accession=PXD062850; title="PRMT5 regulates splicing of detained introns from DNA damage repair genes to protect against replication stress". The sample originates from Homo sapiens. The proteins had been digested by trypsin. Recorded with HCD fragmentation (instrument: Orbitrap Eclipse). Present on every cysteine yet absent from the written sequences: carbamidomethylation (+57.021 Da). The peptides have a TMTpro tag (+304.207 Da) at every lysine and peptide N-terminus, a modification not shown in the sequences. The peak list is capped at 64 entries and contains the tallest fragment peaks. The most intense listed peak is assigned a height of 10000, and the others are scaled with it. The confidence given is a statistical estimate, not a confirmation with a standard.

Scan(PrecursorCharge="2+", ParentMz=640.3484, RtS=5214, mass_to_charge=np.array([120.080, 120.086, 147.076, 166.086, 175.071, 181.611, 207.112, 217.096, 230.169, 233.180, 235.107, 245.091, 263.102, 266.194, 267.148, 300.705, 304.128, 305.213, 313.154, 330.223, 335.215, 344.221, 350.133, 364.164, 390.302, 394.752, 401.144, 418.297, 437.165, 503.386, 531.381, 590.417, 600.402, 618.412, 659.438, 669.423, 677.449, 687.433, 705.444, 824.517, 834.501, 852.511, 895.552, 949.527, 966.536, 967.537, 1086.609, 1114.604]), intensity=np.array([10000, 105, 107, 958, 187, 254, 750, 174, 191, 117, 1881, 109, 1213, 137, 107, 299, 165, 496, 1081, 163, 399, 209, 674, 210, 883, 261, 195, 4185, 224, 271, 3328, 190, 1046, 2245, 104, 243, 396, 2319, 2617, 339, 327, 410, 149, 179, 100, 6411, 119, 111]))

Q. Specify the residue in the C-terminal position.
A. Phenylalanine (F)

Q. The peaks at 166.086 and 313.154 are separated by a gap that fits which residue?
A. With a residue mass of 147.068, phenylalanine (F) matches the gap of 147.068.

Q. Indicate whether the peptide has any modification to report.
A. Modifications to report: none.

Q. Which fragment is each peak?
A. 166.09 [y1 +F], 313.15 [y2 +F], 418.30 [b1 +L], 531.38 [b2 +L], 618.41 [b3 +S], 705.44 [b4 +S], 852.51 [b5 +F], 967.54 [b6 +D], 1114.60 [b7 +F], 600.40 [b3-H2O], 687.43 [b4-H2O], 834.50 [b5-H2O], 949.53 [b6-H2O], 390.30 [a1], 503.39 [a2], 590.42 [a3], 677.45 [a4], 824.52 [a5], 1086.61 [a7], 147.08 [int. SS-CO], 175.07 [int. SS], 207.11 [int. SF-CO], 217.10 [int. SF-H2O], 235.11 [int. SF], 263.10 [int. FD], 350.13 [int. SFD], 437.17 [int. SSFD], 120.08 [immonium F], 305.21 [tag ion]

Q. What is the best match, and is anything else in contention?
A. LLSSFDFF
Confidence in the match: 99%
Next best: none close